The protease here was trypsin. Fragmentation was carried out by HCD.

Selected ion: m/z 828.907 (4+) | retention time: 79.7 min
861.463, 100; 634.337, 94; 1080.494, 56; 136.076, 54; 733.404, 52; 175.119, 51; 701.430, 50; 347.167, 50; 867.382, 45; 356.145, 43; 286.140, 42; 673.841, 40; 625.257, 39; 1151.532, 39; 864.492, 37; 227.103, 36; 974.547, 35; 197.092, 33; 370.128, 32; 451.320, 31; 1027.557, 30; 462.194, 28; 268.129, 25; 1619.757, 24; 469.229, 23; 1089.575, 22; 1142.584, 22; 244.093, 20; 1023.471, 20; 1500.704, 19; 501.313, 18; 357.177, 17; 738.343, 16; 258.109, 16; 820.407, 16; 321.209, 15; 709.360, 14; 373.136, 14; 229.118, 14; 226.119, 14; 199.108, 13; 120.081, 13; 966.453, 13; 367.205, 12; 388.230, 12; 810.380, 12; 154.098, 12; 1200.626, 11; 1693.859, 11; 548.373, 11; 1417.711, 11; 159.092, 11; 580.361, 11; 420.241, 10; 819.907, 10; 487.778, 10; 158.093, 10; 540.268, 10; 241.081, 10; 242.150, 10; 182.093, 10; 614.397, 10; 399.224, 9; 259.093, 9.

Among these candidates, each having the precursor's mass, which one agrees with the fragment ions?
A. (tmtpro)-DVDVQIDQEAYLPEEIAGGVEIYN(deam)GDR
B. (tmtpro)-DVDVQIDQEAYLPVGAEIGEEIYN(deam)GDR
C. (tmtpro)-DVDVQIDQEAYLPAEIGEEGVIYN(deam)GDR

A: (tmtpro)-DVDVQIDQEAYLPEEIAGGVEIYN(deam)GDR. Ion matches (b and y): 20 for A, 16 for B and 16 for C.

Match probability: 0.99
Assignments:
136.076 Y immonium
158.093 y1-NH3
175.119 y1
199.108 int PE-CO
227.103 int PE
229.118 int ID
241.081 int EE-H2O
242.150 int QI
244.093 int DQ
258.109 int QE
259.093 int EE
268.129 int GVE-H2O
286.140 int GVE
347.167 y3
356.145 int PEE
357.177 int QID
373.136 int DQE
399.224 int GVEI
420.241 b1
462.194 y4
469.229 int LPEE
540.268 int PEEIA
625.257 y5
634.337 b3
733.404 b4
738.343 y6
810.380 y15(2+)
861.463 b5
867.382 y7
966.453 y8
974.547 b6
1023.471 y9
1080.494 y10
1089.575 b7
1151.532 y11
1417.711 b10
1619.757 y15
1693.859 b12